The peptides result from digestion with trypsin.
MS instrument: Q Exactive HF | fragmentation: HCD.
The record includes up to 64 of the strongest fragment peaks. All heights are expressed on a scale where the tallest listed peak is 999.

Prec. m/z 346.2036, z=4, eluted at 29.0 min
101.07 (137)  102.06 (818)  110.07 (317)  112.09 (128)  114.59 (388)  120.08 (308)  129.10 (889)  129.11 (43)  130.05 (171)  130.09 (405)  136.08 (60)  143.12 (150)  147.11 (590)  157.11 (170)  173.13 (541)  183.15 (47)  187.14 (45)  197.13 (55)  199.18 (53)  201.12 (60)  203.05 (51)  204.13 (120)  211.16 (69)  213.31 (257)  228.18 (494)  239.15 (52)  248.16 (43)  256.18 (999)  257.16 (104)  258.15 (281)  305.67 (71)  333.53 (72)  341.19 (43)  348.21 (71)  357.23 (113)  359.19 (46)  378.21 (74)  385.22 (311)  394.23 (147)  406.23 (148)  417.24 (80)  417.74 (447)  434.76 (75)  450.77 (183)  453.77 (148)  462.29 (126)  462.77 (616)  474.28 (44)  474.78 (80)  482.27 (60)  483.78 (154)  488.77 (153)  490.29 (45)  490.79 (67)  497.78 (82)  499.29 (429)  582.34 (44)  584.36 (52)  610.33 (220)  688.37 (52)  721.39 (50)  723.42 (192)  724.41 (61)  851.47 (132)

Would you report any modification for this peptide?
Negative.

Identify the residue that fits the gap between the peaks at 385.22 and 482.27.
Taking the difference yields 97.05, in agreement with proline (P), residue mass 97.05.

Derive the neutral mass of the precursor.
1380.785 Da. Working: subtract the proton mass 1.00728 from the m/z, then multiply by 4.

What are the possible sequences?
RVEPLRNELQK - very strong, 99%

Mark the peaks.
Imm-Q = 101.07, Imm-E = 102.06, Imm-R-NH3 = 112.09, b2-NH3 2+ = 120.08, y1-H2O = 129.10, a1 = 129.11, y1-NH3 = 130.09, y1 = 147.11, a2 = 228.18, b2-NH3 = 239.15, b2 = 256.18, y2-NH3 = 258.15, a3 = 357.23, b3 = 385.22, y6 2+ = 394.23, y7 2+ = 450.77, b4 = 482.27, b8-H2O 2+ = 488.77, y8-H2O 2+ = 490.29, y8-NH3 2+ = 490.79, b8 2+ = 497.78, y8 2+ = 499.29, int PLRNE = 610.33, int PLRNEL = 723.42

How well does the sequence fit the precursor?
Calculated m/z: 346.2032; error: +1.1 ppm.

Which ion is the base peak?
m/z 256.18 is identified as b2, representing the first 2 residues (RV), charge 1+.

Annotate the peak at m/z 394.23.
The identity of the m/z 394.23 peak is y6 2+: the last 6 residues (RNELQK), charge 2+.

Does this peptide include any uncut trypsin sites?
The missed-cleavage count is 2, with no cut after R1 and R6.